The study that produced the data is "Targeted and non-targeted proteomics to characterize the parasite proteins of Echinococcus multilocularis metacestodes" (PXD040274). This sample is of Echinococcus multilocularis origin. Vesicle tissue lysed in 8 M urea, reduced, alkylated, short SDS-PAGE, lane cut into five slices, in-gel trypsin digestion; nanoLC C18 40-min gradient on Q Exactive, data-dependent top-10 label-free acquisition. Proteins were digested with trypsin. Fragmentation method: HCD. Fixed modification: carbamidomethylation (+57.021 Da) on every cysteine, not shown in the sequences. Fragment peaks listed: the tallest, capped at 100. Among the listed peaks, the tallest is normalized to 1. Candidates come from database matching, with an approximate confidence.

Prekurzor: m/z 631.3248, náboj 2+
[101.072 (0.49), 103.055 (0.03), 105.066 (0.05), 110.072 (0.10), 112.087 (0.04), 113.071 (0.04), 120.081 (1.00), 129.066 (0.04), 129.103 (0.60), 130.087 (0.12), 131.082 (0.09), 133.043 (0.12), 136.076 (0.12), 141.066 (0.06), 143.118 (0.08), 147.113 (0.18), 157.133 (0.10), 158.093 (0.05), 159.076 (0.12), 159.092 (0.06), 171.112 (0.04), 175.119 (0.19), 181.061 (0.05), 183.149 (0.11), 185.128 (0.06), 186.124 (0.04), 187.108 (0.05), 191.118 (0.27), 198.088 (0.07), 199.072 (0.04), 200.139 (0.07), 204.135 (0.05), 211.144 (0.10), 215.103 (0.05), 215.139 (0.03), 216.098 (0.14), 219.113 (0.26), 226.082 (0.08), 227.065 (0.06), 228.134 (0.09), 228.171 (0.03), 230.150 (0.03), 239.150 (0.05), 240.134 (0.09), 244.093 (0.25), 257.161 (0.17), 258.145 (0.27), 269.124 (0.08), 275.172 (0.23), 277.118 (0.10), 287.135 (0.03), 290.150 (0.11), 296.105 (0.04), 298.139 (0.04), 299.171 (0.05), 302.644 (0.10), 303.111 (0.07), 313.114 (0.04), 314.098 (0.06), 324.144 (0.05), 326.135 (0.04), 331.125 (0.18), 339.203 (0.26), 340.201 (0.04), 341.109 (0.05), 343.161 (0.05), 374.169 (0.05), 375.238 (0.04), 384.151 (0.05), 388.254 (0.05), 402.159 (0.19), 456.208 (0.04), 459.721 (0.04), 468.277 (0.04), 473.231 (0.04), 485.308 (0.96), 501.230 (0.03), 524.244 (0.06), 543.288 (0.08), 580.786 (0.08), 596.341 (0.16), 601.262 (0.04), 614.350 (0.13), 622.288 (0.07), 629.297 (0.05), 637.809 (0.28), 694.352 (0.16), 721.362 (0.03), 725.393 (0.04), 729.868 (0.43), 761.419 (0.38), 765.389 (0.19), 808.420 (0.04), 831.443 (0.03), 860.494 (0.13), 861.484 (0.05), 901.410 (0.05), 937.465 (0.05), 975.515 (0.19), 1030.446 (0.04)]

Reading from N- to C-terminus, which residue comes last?
That is lysine (K).

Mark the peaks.
147.113 [y1 +K], 275.172 [y2 +Q], 388.254 [y3 +I], 485.308 [y4 +P], 614.350 [y5 +E], 761.419 [y6 +F], 860.494 [y7 +V], 975.515 [y8 +D], 159.076 [b2 +AS], 287.135 [b3 +Q], 402.159 [b4 +D], 501.230 [b5 +V], 129.103 [y1-H2O], 130.087 [y1-NH3], 257.161 [y2-H2O], 258.145 [y2-NH3], 468.277 [y4-NH3], 596.341 [y5-H2O], 543.288 [y9-H2O²⁺], 141.066 [b2-H2O], 269.124 [b3-H2O], 384.151 [b4-H2O], 131.082 [a2], 374.169 [a4], 313.114 [int SQD-H2O], 331.125 [int SQD], 339.203 [int PIQ], 343.161 [int QDV], 101.072 [Q immonium], 120.081 [F immonium]

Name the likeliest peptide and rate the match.
  ASQDVFEPIQK - 99%